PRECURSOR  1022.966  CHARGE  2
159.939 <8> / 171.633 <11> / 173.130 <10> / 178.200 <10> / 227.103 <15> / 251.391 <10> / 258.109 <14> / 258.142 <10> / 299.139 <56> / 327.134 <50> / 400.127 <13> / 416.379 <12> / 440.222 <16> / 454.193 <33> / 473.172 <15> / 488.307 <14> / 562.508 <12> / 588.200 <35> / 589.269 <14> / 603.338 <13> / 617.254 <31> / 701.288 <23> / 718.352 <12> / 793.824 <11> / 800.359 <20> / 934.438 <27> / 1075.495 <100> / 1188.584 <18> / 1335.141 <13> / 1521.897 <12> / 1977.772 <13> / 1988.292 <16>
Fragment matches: y4 at 488.31; y5 +D at 603.34; y6 +D at 718.35; y9 +PEM at 1075.50; y10 +I at 1188.58; b2 +YY at 327.13; b3 +L at 440.22; y2-18 at 258.14; a2 at 299.14; internal-PE at 227.10; internal-EQ at 258.11; internal-PEMD at 473.17; internal-PEMDD at 588.20
Best match: YYLEQC(+57.02)IPEMDDLVEK
P(correct): 0.90
PTMs: carbamidomethylation on C6
Explained intensity: 55%
Bond coverage: 7 of 15
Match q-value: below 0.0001
Protein match: U3 small nucleolar RNA-associated protein 6 (UTP6, Q02354)
Residues: 6-21
Protein's organism: Saccharomyces cerevisiae
Neutral mass: 2043.917 Da
Order taken from the database: E4-C6, P8-M10, L13-K16

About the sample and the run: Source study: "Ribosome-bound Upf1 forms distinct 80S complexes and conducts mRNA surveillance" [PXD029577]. The sample material stems from Saccharomyces cerevisiae. Experimental condition: method: Orbitrap Fusion Lumos, C-terminal FLAG tag dataset. Protease: trypsin.